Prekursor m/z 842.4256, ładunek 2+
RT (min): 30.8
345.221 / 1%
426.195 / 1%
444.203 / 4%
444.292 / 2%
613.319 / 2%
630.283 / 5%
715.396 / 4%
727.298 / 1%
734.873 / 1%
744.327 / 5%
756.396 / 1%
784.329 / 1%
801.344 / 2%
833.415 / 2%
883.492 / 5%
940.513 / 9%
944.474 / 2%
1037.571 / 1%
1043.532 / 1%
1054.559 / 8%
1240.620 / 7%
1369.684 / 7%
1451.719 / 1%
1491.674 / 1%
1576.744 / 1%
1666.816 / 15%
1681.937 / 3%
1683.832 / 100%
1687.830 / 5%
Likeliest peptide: SGAVEWNGPAGDVVIGR
Confidence: firm, 99%
Mods: none | Elemental formula: C73H114N22O24 | Bond coverage: 9 of 16 | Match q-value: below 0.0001 | Protein: Mitochondrial import inner membrane translocase subunit TIM54 (PDIGIT_LOCUS1197, A0A9W4XDX6) | Location: 178-194 | Organism: Periconia digitata | Precursor neutral mass: 1682.837 Da | Order taken from the database: S1-A3, P9-A10, G11-V13, I15-R17
Annotated peaks:
345.221 / 1% = y3
426.195 / 1% = b5-18
444.203 / 4% = b5
444.292 / 2% = y4
613.319 / 2% = n/a
630.283 / 5% = b6
715.396 / 4% = y7
727.298 / 1% = b7-17
734.873 / 1% = y14(2+)
744.327 / 5% = b7
756.396 / 1% = n/a
784.329 / 1% = b8-17
801.344 / 2% = b8
833.415 / 2% = prec-18(2+)
883.492 / 5% = y9
940.513 / 9% = y10
944.474 / 2% = n/a
1037.571 / 1% = n/a
1043.532 / 1% = n/a
1054.559 / 8% = y11
1240.620 / 7% = y12
1369.684 / 7% = y13
1451.719 / 1% = y14-17
1491.674 / 1% = n/a
1576.744 / 1% = n/a
1666.816 / 15% = n/a
1681.937 / 3% = n/a
1683.832 / 100% = prec
1687.830 / 5% = n/a

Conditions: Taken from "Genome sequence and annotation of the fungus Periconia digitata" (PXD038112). Sample species: Periconia digitata. Sample details: strain: Y3 (CNCM I-4278); material: mycelium. The proteins were cleaved with trypsin. The peptides were measured on timsTOF Pro.